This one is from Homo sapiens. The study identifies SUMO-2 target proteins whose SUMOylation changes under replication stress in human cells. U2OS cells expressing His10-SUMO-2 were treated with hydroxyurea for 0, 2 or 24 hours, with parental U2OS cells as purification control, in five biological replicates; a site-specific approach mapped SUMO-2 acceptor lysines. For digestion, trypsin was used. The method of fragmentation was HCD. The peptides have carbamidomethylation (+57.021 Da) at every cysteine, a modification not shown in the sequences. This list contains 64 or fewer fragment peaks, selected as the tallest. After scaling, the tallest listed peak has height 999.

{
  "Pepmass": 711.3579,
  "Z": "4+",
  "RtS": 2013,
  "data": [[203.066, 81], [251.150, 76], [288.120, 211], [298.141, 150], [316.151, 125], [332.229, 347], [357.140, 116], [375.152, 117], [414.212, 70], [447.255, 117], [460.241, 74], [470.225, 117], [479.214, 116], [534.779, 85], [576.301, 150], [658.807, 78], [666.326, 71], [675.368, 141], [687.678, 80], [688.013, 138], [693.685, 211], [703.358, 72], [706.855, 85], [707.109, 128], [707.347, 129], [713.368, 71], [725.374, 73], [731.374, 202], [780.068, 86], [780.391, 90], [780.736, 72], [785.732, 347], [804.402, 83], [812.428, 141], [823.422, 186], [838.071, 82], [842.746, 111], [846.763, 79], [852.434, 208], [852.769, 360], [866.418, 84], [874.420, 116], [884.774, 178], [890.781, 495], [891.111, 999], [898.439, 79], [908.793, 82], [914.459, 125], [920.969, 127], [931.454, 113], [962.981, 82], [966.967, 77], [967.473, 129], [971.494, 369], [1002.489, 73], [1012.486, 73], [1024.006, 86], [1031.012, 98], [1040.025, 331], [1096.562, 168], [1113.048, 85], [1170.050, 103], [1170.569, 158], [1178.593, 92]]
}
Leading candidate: TADSLYLHTMERPHLHQHVEDGKK
Match probability: 0.99
Molecular formula: C123H192N38O38S
Precursor mass error: +1.6 ppm
Protein: Leucine-rich repeat and calponin homology domain-containing protein 1 (LRCH1, Q9Y2L9)
Species: Homo sapiens
Order not fixed by the main ion series: M10-Q17, G22-K24
Peaks accounted for: 203.066: internal DS; 251.150: internal LH; 288.120: b3; 298.141: internal DSL-H2O; 316.151: internal DSL; 332.229: y3; 357.140: b4-H2O; 375.152: b4; 414.212: internal YLH; 447.255: y4; 470.225: b5-H2O; 479.214: internal DSLY; 576.301: y5; 675.368: y6; 693.685: y17³⁺; 706.855: parent-H2O⁴⁺; 707.109: parent-NH3⁴⁺; 731.374: y18³⁺; 785.732: y19³⁺; 812.428: y7; 823.422: y20³⁺; 852.434: y21³⁺; 852.769: y21³⁺ 13C; 890.781: y22³⁺; 891.111: y22³⁺ 13C; 914.459: y23³⁺; 920.969: y15²⁺; 962.981: y16-NH3²⁺; 971.494: y16²⁺; 1002.489: b9; 1031.012: y17-H2O²⁺; 1040.025: y17²⁺; 1096.562: y18²⁺